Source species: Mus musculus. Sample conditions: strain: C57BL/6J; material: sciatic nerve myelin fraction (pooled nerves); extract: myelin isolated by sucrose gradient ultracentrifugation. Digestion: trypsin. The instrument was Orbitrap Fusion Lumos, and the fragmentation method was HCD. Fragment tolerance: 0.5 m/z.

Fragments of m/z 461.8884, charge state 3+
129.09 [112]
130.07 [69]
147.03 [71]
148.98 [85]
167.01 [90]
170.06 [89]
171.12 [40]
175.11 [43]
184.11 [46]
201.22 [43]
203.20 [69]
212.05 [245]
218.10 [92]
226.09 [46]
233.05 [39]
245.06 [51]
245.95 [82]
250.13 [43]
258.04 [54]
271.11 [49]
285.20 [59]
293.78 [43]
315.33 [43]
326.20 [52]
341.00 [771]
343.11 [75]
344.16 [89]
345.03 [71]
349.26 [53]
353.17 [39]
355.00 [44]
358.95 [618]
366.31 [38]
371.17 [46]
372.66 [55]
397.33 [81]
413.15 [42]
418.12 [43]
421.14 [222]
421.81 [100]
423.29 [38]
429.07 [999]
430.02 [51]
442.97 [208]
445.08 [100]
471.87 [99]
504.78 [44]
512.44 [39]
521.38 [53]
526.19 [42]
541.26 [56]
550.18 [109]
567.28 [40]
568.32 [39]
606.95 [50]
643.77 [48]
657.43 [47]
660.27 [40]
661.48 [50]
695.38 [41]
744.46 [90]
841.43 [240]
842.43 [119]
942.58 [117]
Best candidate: PNMVTPGHACTQK
Match confidence: 99%
Calculated monoisotopic mass: 1382.6435 Da | Precursor error: -0.1 ppm | Cleavages seen: 10 of 12 | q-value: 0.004
Fragment matches:
129.09 [112] [y1-H2O]
130.07 [69] [n/a]
147.03 [71] [y1]
148.98 [85] [n/a]
167.01 [90] [n/a]
170.06 [89] [n/a]
171.12 [40] [n/a]
175.11 [43] [n/a]
184.11 [46] [a2]
201.22 [43] [n/a]
203.20 [69] [n/a]
212.05 [245] [b2]
218.10 [92] [n/a]
226.09 [46] [n/a]
233.05 [39] [n/a]
245.06 [51] [n/a]
245.95 [82] [n/a]
250.13 [43] [n/a]
258.04 [54] [n/a]
271.11 [49] [n/a]
285.20 [59] [n/a]
293.78 [43] [n/a]
315.33 [43] [n/a]
326.20 [52] [n/a]
341.00 [771] [n/a]
343.11 [75] [b3]
344.16 [89] [y6 2+]
345.03 [71] [n/a]
349.26 [53] [b7 2+]
353.17 [39] [n/a]
355.00 [44] [n/a]
358.95 [618] [n/a]
366.31 [38] [n/a]
371.17 [46] [n/a]
372.66 [55] [y7 2+]
397.33 [81] [n/a]
413.15 [42] [n/a]
418.12 [43] [n/a]
421.14 [222] [y8 2+]
421.81 [100] [n/a]
423.29 [38] [n/a]
429.07 [999] [n/a]
430.02 [51] [n/a]
442.97 [208] [n/a]
445.08 [100] [n/a]
471.87 [99] [y9 2+]
504.78 [44] [b10 2+]
512.44 [39] [n/a]
521.38 [53] [y10 2+]
526.19 [42] [b5-NH3]
541.26 [56] [n/a]
550.18 [109] [y5]
567.28 [40] [n/a]
568.32 [39] [n/a]
606.95 [50] [n/a]
643.77 [48] [y12 2+]
657.43 [47] [n/a]
660.27 [40] [n/a]
661.48 [50] [n/a]
695.38 [41] [n/a]
744.46 [90] [y7]
841.43 [240] [y8]
842.43 [119] [y8 M+1]
942.58 [117] [y9]